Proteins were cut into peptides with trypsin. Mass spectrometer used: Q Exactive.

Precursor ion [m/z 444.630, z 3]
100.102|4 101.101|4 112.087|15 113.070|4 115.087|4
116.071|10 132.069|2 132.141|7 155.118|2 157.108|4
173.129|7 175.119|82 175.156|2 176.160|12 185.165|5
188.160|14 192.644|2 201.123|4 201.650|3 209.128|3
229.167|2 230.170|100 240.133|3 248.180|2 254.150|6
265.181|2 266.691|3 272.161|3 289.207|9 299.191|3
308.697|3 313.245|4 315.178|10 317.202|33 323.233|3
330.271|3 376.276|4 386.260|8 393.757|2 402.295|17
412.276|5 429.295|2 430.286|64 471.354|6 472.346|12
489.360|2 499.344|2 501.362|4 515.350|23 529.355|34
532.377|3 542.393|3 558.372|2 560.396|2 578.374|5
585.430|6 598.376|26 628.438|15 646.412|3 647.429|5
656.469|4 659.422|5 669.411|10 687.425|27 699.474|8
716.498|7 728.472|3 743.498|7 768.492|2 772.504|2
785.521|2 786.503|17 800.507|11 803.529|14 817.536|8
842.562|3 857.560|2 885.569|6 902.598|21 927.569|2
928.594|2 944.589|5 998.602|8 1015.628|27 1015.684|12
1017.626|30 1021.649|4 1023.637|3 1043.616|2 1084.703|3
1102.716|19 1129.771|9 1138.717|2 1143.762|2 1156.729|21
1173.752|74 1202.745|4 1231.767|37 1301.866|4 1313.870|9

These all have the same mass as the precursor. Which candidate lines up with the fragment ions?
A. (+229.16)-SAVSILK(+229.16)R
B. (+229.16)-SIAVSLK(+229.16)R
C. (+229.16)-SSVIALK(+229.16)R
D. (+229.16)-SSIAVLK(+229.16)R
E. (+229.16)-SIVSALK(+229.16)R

(E)

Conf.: near certain, 99%
Peak assignments: imm(R-NH3) at 112.087, y1-H2O at 157.108, y1 at 175.119, intact tag at 230.170, internal-SAL-H2O at 254.150, y2++ at 266.691, internal-SAL at 272.161, a1 at 289.207, b1 at 317.202, y3++ at 323.233, y5-NH3++ at 393.757, a2 at 402.295, b2-H2O at 412.276, b2 at 430.286, y7-H2O++ at 499.344, a3 at 501.362, y2-NH3 at 515.350, b3 at 529.355, y2 at 532.377, b4-H2O at 598.376, y3-NH3 at 628.438, b5-H2O at 669.411, b5 at 687.425, y4-NH3 at 699.474, y4 at 716.498, y5-H2O at 785.521, y5-NH3 at 786.503, b6 at 800.507, y5 at 803.529, y6-NH3 at 885.569, y6 at 902.598, y7 at 1015.684